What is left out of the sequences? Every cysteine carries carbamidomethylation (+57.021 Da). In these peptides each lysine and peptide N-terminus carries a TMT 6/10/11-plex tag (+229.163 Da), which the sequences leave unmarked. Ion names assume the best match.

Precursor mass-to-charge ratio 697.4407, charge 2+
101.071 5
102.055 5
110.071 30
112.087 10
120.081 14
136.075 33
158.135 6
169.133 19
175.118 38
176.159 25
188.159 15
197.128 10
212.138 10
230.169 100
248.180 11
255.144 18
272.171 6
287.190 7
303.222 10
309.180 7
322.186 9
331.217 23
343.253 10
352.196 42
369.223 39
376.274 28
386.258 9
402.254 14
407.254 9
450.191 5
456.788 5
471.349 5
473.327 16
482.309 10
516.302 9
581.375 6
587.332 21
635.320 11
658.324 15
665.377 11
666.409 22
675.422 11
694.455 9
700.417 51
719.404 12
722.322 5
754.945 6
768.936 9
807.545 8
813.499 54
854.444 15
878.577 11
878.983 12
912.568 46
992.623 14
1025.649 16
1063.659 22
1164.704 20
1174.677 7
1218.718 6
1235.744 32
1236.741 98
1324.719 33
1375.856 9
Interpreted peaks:
| m/z | ion |
|---|---|
| 175.12 | y1 |
| 272.17 | y2 |
| 369.22 | y3 |
| 482.31 | y4 |
| 581.38 | y5 |
| 694.46 | y6 |
| 807.55 | y7 |
| 878.58 | y8 |
| 992.62 | y9 |
| 1063.66 | y10 |
| 331.22 | b1 |
| 402.25 | b2 |
| 587.33 | b4 |
| 700.42 | b5 |
| 813.50 | b6 |
| 912.57 | b7 |
| 1025.65 | b8 |
| 255.14 | y2-NH3 |
| 352.20 | y3-NH3 |
| 303.22 | a1 |
| 112.09 | imm. R-NH3 |
| 230.17 | whole tag |
Matches:
  TANALLVLPPR (prob. 99%)
Mods: only the fixed ones; Theoretical neutral mass: 1392.8656 Da; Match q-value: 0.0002; Species: Nematostella vectensis; Measured neutral mass: 1392.867 Da; Residues the ladder does not order: none

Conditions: Sample species: Nematostella vectensis. Recorded for this sample: material: decellularized mesoglea (extracellular matrix). Digestion was done with trypsin. Acquired on Q Exactive.